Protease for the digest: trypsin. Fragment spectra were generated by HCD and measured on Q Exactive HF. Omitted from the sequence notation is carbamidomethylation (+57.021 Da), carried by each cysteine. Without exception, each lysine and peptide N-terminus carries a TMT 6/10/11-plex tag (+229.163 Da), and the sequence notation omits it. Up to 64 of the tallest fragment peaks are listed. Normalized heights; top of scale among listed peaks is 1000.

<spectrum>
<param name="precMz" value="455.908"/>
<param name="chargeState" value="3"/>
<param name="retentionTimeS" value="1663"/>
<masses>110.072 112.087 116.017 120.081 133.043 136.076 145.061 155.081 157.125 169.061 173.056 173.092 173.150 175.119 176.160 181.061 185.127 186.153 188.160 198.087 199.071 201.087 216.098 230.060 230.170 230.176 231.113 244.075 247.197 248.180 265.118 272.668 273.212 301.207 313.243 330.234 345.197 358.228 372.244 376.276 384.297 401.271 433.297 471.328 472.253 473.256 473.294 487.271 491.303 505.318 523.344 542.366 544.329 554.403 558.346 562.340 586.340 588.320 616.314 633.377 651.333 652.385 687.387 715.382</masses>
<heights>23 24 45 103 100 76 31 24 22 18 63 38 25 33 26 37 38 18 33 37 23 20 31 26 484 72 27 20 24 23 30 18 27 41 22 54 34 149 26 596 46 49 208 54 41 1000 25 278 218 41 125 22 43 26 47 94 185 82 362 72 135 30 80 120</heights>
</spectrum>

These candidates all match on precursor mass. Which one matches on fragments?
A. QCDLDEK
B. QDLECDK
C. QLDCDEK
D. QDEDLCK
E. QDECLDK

B fits best. Totals of matched b and y ions: 3 for A, 7 for B, 4 for C, 3 for D and 4 for E.

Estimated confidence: very high
Identified fragments: 133.043 [Imm-C(cam)], 230.170 [tag ion], 330.234 [a1], 358.228 [b1], 376.276 [y1], 473.256 [b2], 473.294 [y2-H2O], 491.303 [y2], 558.346 [a3], 586.340 [b3], 651.333 [y3], 687.387 [a4], 715.382 [b4]